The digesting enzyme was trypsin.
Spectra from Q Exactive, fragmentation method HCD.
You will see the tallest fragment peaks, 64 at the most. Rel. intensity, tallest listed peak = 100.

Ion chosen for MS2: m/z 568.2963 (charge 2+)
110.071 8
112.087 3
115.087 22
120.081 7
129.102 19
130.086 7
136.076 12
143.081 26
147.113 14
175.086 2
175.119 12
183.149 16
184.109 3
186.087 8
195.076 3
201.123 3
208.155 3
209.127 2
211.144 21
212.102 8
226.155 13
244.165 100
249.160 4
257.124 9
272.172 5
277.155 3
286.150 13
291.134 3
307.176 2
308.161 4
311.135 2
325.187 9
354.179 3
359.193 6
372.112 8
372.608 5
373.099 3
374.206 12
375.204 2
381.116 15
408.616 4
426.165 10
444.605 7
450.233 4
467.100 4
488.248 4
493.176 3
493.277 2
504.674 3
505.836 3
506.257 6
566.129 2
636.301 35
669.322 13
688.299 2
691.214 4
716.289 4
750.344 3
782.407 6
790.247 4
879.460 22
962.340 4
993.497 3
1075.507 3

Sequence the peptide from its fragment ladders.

With m/z 568.2963 and charge 2+, the precursor has a neutral mass of 1134.578 Da.

y series, read from the C-terminus, beginning at water plus a proton (19.018):
y1 147.113: +128.095 = K
y2 244.165: +97.052 = P
y3 359.193: +115.028 = D
y4 506.257: +147.064 = F
y5 669.322: +163.065 = Y
y6 782.407: +113.085 = L/I
y7 879.460: +97.053 = P
y8 993.497: +114.037 = N
Step from the final y ion to the whole peptide (MH+): 142.09 = possibly A + A

b fragments, read from the N-terminus, starting with one proton (1.007):
b2 143.081: +142.074 = possibly A + A
b3 257.124: +114.043 = N
b4 354.179: +97.055 = P

That gives [142.074 Da]NPLYFDPK; these steps do not settle the rest. I and L are not distinguished.

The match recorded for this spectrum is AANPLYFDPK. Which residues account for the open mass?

142.074 = AA (calculated 142.074)
Whole peptide: calculated 1134.571 Da, measured 1134.578.

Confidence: 0.99
Labelled peaks:
* 115.09 = a2+
* 120.08 = Imm-F
* 129.10 = y1-H2O+
* 130.09 = y1-NH3+
* 136.08 = Imm-Y
* 143.08 = b2+
* 147.11 = y1+
* 183.15 = int(PL-CO)
* 184.11 = int(NP-CO)
* 186.09 = int(AN)
* 211.14 = int(PL)
* 212.10 = int(NP)
* 226.16 = y2-H2O+
* 244.17 = y2+
* 249.16 = int(LY-CO)
* 257.12 = b3+
* 277.16 = int(LY)
* 325.19 = int(NPL)
* 354.18 = b4+
* 359.19 = y3+
* 374.21 = int(PLY)
* 426.17 = int(YFD)
* 450.23 = b5-NH3+
* 488.25 = y4-H2O+
* 506.26 = y4+
* 636.30 = int(PLYFD)
* 669.32 = y5+
* 782.41 = y6+
* 879.46 = y7+
* 993.50 = y8+